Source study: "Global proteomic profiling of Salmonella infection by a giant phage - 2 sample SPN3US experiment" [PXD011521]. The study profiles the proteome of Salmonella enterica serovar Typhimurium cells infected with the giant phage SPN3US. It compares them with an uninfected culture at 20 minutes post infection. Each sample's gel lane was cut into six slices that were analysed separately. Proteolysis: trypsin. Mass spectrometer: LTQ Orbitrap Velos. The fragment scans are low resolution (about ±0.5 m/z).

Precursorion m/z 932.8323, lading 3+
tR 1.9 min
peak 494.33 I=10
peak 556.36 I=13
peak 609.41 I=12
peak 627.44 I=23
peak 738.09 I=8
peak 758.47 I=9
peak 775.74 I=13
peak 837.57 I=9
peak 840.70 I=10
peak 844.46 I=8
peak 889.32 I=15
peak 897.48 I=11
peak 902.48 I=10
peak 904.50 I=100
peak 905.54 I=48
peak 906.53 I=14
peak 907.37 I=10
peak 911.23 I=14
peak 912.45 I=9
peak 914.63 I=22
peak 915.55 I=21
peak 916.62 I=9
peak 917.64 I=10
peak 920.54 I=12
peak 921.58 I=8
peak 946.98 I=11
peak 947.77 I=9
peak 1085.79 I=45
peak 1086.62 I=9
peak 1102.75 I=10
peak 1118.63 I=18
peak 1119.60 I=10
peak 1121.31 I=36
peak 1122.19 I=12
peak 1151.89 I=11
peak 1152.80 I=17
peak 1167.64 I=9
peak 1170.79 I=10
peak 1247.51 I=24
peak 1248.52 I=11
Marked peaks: 494.33 -> y4 | 904.50 -> y8 | 1118.63 -> y10 +DV | 1247.51 -> y11 +E | 738.09 -> y13++ +NI | 1085.79 -> y20++ | 1121.31 -> y21++ +A | 1170.79 -> y22++ +V | 556.36 -> b5 | 627.44 -> b6 +A | 837.57 -> b8 +PL | 775.74 -> b15++ | 897.48 -> b17++ +ED | 946.98 -> b18++ +V | 1102.75 -> b21++ +PDV | 609.41 -> b6-H2O | 905.54 -> y8 isotope | 1119.60 -> y10 isotope | 1248.52 -> y11 isotope
Assignment: TIEIVAPLSGEIVNIEDVPDVVFAEK 0.90
Modifications: none
Matched intensity: 63%
Backbone bonds with an ion: 11 of 25
Precursor neutral mass: 2795.475 Da
Cleavage: one end was not made by the enzyme